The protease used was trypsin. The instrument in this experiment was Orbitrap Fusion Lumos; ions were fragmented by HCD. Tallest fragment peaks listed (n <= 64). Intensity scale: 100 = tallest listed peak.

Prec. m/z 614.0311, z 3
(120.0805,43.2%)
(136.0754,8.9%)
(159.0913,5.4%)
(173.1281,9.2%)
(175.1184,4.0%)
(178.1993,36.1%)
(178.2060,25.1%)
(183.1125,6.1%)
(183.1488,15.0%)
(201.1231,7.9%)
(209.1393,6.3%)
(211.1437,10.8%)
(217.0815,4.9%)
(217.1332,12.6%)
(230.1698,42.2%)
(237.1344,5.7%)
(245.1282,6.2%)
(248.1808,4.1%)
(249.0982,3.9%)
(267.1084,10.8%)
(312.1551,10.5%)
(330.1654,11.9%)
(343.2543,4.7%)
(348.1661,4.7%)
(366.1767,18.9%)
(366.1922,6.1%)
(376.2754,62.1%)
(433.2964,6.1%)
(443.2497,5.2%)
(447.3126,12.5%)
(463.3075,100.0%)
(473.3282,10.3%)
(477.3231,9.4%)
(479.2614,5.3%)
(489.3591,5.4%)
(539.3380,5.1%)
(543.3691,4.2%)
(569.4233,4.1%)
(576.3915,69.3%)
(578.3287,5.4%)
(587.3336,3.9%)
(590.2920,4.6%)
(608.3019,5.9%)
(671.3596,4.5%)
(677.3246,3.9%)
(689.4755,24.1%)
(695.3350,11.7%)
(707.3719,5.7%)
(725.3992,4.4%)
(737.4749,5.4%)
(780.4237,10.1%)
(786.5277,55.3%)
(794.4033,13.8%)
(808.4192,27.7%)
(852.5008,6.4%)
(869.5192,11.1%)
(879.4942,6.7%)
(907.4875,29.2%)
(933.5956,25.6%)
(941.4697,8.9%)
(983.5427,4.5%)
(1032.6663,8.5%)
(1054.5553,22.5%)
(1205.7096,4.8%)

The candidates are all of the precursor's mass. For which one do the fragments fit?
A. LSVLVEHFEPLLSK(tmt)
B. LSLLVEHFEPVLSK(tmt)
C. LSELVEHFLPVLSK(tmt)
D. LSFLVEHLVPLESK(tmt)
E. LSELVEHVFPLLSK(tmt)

Select E (LSELVEHVFPLLSK(tmt)). Count the b and y ions that match: 7 for A, 4 for B, 9 for C, 3 for D and 14 for E.

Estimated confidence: very strong, 99%
Fragment assignments: 376.2754 y_1 +K(tmt) | 463.3075 y_2 +S | 576.3915 y_3 +L | 689.4755 y_4 +L | 786.5277 y_5 +P | 933.5956 y_6 +F | 1032.6663 y_7 +V | 201.1231 b_2 +LS | 330.1654 b_3 +E | 443.2497 b_4 +L | 671.3596 b_6 +VE | 808.4192 b_7 +H | 907.4875 b_8 +V | 1054.5553 b_9 +F | 183.1125 b_2-18 | 312.1551 b_3-18 | 173.1281 a_2 | 780.4237 a_7 | 879.4942 a_8 | 183.1488 int(PL-28) | 209.1393 int(HV-28) | 211.1437 int(PL) | 217.0815 int(SE) | 217.1332 int(FP-28) | 237.1344 int(HV) | 245.1282 int(FP) | 249.0982 int(EH-18) | 267.1084 int(EH) | 348.1661 int(VEH-18) | 366.1767 int(VEH) | 479.2614 int(LVEH) | 120.0805 imm. F | 230.1698 cleaved tag